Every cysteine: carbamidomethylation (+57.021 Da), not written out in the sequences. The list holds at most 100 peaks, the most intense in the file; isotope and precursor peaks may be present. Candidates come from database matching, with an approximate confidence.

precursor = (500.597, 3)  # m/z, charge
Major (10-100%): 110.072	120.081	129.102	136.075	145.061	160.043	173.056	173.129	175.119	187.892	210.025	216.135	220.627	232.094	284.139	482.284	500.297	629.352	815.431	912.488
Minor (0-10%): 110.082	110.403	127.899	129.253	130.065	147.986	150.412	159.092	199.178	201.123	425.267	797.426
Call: DGSLSKPWFGHLR (0.99)
Modified residues: none | Molecular formula: C69H102N20O18 | Share of listed intensity explained: 54% | Cleavages seen: 6 of 12 | Measured neutral mass: 1498.769 Da | Residues whose order the peaks leave open: D1-G2, S3-K6, G10-L12
Annotated peaks:
110.072 immonium H
120.081 immonium F
145.061 a(2)
159.092 immonium W
173.056 b(2)
173.129 SL-CO internal
175.119 y(1)
201.123 SL internal
216.135 SK internal
232.094 a(3)
284.139 PW internal
482.284 y(4)
629.352 y(5)
815.431 y(6)
912.488 y(7)

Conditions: The digestion used trypsin. Instrument = Orbitrap Fusion. Processing: isotope clusters collapsed and converted to charge 1; other peaks left as measured.